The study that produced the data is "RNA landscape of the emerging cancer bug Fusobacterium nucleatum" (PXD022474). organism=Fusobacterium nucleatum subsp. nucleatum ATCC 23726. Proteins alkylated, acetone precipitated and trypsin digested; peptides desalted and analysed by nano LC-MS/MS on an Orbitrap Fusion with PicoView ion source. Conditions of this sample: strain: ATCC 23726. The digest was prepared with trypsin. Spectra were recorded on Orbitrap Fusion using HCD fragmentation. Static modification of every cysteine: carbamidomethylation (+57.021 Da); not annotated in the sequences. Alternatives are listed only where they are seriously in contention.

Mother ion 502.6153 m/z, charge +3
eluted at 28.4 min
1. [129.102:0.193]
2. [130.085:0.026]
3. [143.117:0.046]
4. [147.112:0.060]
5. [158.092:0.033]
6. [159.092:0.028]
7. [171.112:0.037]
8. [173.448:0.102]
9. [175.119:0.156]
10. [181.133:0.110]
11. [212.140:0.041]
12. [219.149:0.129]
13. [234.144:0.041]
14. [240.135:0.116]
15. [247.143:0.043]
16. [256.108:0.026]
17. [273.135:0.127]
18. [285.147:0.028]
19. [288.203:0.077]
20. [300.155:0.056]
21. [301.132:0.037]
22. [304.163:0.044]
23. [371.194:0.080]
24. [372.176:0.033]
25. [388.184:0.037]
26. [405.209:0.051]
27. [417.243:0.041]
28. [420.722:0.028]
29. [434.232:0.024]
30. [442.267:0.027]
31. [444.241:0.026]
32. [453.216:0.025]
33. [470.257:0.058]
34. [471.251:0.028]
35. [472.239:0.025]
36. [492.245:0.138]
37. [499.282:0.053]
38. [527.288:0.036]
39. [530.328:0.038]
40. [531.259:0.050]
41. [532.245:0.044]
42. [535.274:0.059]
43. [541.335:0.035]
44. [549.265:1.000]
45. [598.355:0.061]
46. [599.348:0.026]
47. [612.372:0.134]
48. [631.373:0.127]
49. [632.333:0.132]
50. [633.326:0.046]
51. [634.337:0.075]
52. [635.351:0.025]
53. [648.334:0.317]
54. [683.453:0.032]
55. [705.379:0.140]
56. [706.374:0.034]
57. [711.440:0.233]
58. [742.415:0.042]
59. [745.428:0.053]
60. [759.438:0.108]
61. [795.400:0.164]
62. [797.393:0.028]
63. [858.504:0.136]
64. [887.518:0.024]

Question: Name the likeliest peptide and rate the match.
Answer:
- IKGIEAVFVGSTER (98%)

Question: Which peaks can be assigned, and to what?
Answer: 143.117 int. GI-CO; 158.092 y1-NH3; 171.112 int. GI; 175.119 y1; 219.149 int. VF-CO; 247.143 int. VF; 300.155 int. GIE; 304.163 y2; 371.194 int. GIEA; 388.184 y3-NH3; 405.209 y3; 492.245 y4; 499.282 b10-NH3++; 531.259 y5-H2O; 532.245 y5-NH3; 541.335 b5; 549.265 y5; 612.372 b6; 648.334 y6; 711.440 b7; 795.400 y7; 858.504 b8